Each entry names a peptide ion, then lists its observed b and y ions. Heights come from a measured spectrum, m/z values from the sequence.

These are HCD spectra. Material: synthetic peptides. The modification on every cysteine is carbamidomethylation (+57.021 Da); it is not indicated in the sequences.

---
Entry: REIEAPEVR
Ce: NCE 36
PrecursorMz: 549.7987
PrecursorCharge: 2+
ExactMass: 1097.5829
ms2:
- Mz: 175.119
  i: 42
  ann: "y1"
- Mz: 274.187
  i: 100
  ann: "y2"
- Mz: 286.151
  i: 5
  ann: "b2"
- Mz: 348.687
  i: 2
  ann: "b6²⁺"
- Mz: 399.235
  i: 2
  ann: "b3"
- Mz: 500.283
  i: 10
  ann: "y4"
- Mz: 528.278
  i: 19
  ann: "b4"
- Mz: 571.320
  i: 27
  ann: "y5"
- Mz: 599.315
  i: 32
  ann: "b5"
- Mz: 696.367
  i: 3
  ann: "b6"
- Mz: 700.362
  i: 9
  ann: "y6"
- Mz: 813.446
  i: 15
  ann: "y7"
- Mz: 825.410
  i: 73
  ann: "b7"
- Mz: 924.479
  i: 10
  ann: "b8"
- Mz: 942.489
  i: 18
  ann: "y8"

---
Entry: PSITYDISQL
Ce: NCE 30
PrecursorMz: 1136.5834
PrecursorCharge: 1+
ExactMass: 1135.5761
ms2:
- Mz: 185.092
  i: 20
  ann: "b2"
- Mz: 260.160
  i: 4
  ann: "y2"
- Mz: 298.176
  i: 23
  ann: "b3"
- Mz: 347.193
  i: 6
  ann: "y3"
- Mz: 399.224
  i: 28
  ann: "b4"
- Mz: 562.287
  i: 14
  ann: "b5"
- Mz: 677.314
  i: 100
  ann: "b6"
- Mz: 790.398
  i: 12
  ann: "b7"
- Mz: 1005.489
  i: 4
  ann: "b9"

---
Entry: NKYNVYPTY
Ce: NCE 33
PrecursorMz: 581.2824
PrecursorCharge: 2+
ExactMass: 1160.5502
ms2:
- Mz: 182.081
  i: 57
  ann: "y1"
- Mz: 243.145
  i: 19
  ann: "b2"
- Mz: 283.129
  i: 53
  ann: "y2"
- Mz: 380.182
  i: 100
  ann: "y3"
- Mz: 406.208
  i: 26
  ann: "b3"
- Mz: 440.222
  i: 2
  ann: "b7²⁺"
- Mz: 520.251
  i: 15
  ann: "b4"
- Mz: 543.245
  i: 22
  ann: "y4"
- Mz: 619.320
  i: 59
  ann: "b5"
- Mz: 782.383
  i: 47
  ann: "b6"
- Mz: 980.484
  i: 7
  ann: "b8"

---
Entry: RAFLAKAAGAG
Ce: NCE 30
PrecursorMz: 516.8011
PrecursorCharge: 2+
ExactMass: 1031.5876
ms2:
- Mz: 147.076
  i: 18
  ann: "y2"
- Mz: 204.098
  i: 16
  ann: "y3"
- Mz: 228.146
  i: 4
  ann: "b2"
- Mz: 275.135
  i: 24
  ann: "y4"
- Mz: 344.219
  i: 7
  ann: "b6²⁺"
- Mz: 346.172
  i: 15
  ann: "y5"
- Mz: 375.214
  i: 12
  ann: "b3"
- Mz: 379.737
  i: 61
  ann: "b7²⁺"
- Mz: 415.256
  i: 90
  ann: "b8²⁺"
- Mz: 443.767
  i: 36
  ann: "b9²⁺"
- Mz: 474.267
  i: 15
  ann: "y6"
- Mz: 479.285
  i: 56
  ann: "b10²⁺"
- Mz: 488.298
  i: 46
  ann: "b4"
- Mz: 545.304
  i: 6
  ann: "y7"
- Mz: 559.335
  i: 100
  ann: "b5"
- Mz: 687.430
  i: 73
  ann: "b6"
- Mz: 758.467
  i: 52
  ann: "b7"
- Mz: 805.457
  i: 2
  ann: "y9"
- Mz: 829.504
  i: 18
  ann: "b8"
- Mz: 876.494
  i: 4
  ann: "y10"
- Mz: 886.526
  i: 6
  ann: "b9"

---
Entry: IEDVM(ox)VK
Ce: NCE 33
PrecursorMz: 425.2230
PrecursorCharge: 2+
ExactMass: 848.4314
ms2:
- Mz: 147.113
  i: 31
  ann: "y1"
- Mz: 243.134
  i: 29
  ann: "b2"
- Mz: 246.181
  i: 38
  ann: "y2"
- Mz: 246.646
  i: 3
  ann: "y4²⁺"
- Mz: 358.161
  i: 4
  ann: "b3"
- Mz: 393.217
  i: 49
  ann: "y3"
- Mz: 492.285
  i: 46
  ann: "y4"
- Mz: 607.312
  i: 94
  ann: "y5"
- Mz: 736.355
  i: 100
  ann: "y6"

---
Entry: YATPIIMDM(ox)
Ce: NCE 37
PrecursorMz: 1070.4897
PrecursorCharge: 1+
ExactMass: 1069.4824
ms2:
- Mz: 166.053
  i: 50
  ann: "y1"
- Mz: 235.108
  i: 49
  ann: "b2"
- Mz: 281.080
  i: 100
  ann: "y2"
- Mz: 336.155
  i: 29
  ann: "b3"
- Mz: 412.121
  i: 33
  ann: "y3"
- Mz: 433.208
  i: 7
  ann: "b4"
- Mz: 525.205
  i: 9
  ann: "y4"
- Mz: 546.292
  i: 8
  ann: "b5"
- Mz: 735.342
  i: 3
  ann: "y6"

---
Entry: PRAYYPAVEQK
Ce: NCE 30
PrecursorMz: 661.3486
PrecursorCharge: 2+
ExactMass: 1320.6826
ms2:
- Mz: 147.113
  i: 27
  ann: "y1"
- Mz: 254.161
  i: 10
  ann: "b2"
- Mz: 275.171
  i: 34
  ann: "y2"
- Mz: 325.198
  i: 1
  ann: "b3"
- Mz: 374.692
  i: 13
  ann: "b6²⁺"
- Mz: 404.214
  i: 17
  ann: "y3"
- Mz: 410.211
  i: 17
  ann: "b7²⁺"
- Mz: 459.745
  i: 11
  ann: "b8²⁺"
- Mz: 488.262
  i: 6
  ann: "b4"
- Mz: 503.282
  i: 9
  ann: "y4"
- Mz: 524.267
  i: 10
  ann: "b9²⁺"
- Mz: 574.320
  i: 4
  ann: "y5"
- Mz: 588.296
  i: 3
  ann: "b10²⁺"
- Mz: 612.822
  i: 2
  ann: "y10²⁺"
- Mz: 651.325
  i: 39
  ann: "b5"
- Mz: 671.372
  i: 24
  ann: "y6"
- Mz: 748.378
  i: 3
  ann: "b6"
- Mz: 819.415
  i: 57
  ann: "b7"
- Mz: 834.436
  i: 5
  ann: "y7"
- Mz: 918.483
  i: 65
  ann: "b8"
- Mz: 1047.526
  i: 100
  ann: "b9"
- Mz: 1068.536
  i: 7
  ann: "y9"
- Mz: 1175.584
  i: 30
  ann: "b10"

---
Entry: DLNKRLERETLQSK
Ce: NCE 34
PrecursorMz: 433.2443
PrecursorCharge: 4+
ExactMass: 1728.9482
ms2:
- Mz: 147.113
  i: 20
  ann: "y1"
- Mz: 229.118
  i: 6
  ann: "b2"
- Mz: 234.145
  i: 17
  ann: "y2"
- Mz: 314.182
  i: 1
  ann: "b5²⁺"
- Mz: 362.203
  i: 2
  ann: "y3"
- Mz: 419.230
  i: 4
  ann: "b10³⁺"
- Mz: 420.574
  i: 4
  ann: "y10³⁺"
- Mz: 431.243
  i: 3
  ann: "y7²⁺"
- Mz: 456.925
  i: 4
  ann: "b11³⁺"
- Mz: 463.272
  i: 18
  ann: "y11³⁺"
- Mz: 475.287
  i: 2
  ann: "y4"
- Mz: 495.764
  i: 1
  ann: "y8²⁺"
- Mz: 499.611
  i: 6
  ann: "b12³⁺"
- Mz: 501.286
  i: 100
  ann: "y12³⁺"
- Mz: 528.622
  i: 2
  ann: "b13³⁺"
- Mz: 538.981
  i: 17
  ann: "y13³⁺"
- Mz: 552.306
  i: 3
  ann: "y9²⁺"
- Mz: 576.335
  i: 2
  ann: "y5"
- Mz: 627.357
  i: 3
  ann: "b5"
- Mz: 628.341
  i: 3
  ann: "b10²⁺"
- Mz: 630.357
  i: 1
  ann: "y10²⁺"
- Mz: 684.883
  i: 7
  ann: "b11²⁺"
- Mz: 694.404
  i: 1
  ann: "y11²⁺"
- Mz: 748.913
  i: 5
  ann: "b12²⁺"

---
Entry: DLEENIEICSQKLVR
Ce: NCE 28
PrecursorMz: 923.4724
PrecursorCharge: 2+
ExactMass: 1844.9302
ms2:
- Mz: 175.119
  i: 42
  ann: "y1"
- Mz: 229.118
  i: 21
  ann: "b2"
- Mz: 274.187
  i: 18
  ann: "y2"
- Mz: 358.161
  i: 40
  ann: "b3"
- Mz: 387.271
  i: 15
  ann: "y3"
- Mz: 601.246
  i: 18
  ann: "b5"
- Mz: 623.353
  i: 11
  ann: "y10²⁺"
- Mz: 680.374
  i: 40
  ann: "y11²⁺"
- Mz: 714.330
  i: 22
  ann: "b6"
- Mz: 730.457
  i: 34
  ann: "y6"
- Mz: 744.896
  i: 19
  ann: "y12²⁺"
- Mz: 809.417
  i: 19
  ann: "y13²⁺"
- Mz: 843.373
  i: 15
  ann: "b7"
- Mz: 865.959
  i: 14
  ann: "y14²⁺"
- Mz: 890.488
  i: 82
  ann: "y7"
- Mz: 1003.572
  i: 60
  ann: "y8"
- Mz: 1132.614
  i: 100
  ann: "y9"
- Mz: 1245.698
  i: 12
  ann: "y10"